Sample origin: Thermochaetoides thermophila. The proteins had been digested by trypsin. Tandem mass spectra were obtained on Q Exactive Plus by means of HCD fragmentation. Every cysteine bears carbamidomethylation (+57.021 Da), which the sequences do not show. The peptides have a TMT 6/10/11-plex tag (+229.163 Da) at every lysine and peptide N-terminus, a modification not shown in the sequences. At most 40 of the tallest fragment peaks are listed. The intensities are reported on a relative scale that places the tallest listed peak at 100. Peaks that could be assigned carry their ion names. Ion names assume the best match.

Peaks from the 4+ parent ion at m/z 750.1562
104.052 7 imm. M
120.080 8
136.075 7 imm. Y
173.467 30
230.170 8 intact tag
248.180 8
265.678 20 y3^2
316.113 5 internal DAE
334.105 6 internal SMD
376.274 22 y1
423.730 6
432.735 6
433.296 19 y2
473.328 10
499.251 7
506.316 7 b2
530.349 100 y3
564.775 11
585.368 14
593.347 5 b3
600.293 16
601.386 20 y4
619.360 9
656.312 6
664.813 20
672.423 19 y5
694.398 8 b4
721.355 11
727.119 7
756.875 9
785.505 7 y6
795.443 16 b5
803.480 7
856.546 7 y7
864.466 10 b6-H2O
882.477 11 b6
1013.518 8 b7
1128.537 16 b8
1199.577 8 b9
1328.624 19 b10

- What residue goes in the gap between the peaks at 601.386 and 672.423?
  A gap of 71.037 fits alanine (A), residue mass 71.037.

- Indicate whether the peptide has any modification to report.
  Modifications to report: none.

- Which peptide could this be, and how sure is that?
  * YISTTSMDAELALVTANMALAAPGK (99%)

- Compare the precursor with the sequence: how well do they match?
  The mass error is -0.4 ppm, as the calculated m/z is 750.1565.

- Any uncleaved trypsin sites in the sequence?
  None were missed.